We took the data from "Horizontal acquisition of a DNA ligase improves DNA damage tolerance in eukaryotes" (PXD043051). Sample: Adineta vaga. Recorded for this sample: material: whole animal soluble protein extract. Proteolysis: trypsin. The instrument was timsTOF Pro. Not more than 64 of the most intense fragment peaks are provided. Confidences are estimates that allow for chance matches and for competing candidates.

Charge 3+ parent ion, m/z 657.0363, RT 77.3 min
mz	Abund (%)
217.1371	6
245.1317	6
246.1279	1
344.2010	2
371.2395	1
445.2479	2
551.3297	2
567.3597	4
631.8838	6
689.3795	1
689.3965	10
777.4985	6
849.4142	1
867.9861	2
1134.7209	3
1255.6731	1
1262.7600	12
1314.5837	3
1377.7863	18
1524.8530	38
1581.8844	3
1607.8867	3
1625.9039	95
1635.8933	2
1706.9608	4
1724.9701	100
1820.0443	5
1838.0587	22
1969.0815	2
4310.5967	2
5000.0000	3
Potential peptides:
#1 MLVTFDESLRPLPVPVR, 99%
PTMs: none
Theoretical neutral mass: 1968.0867 Da
Matched intensity: 93%
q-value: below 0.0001
Neutral mass: 1968.087 Da
Order not shown by the fragments: E7-R10, P11-L12, P13-V14, P15-R17
Fragment ions:
371.2395: y3
567.3597: y5
777.4985: y7
1262.7600: y11
631.8838: y11^2
1377.7863: y12
689.3965: y12^2
1524.8530: y13
1625.9039: y14
1724.9701: y15
1838.0587: y16
245.1317: b2
344.2010: b3
445.2479: b4
1607.8867: y14-H2O
1706.9608: y15-H2O
1820.0443: y16-H2O
217.1371: a2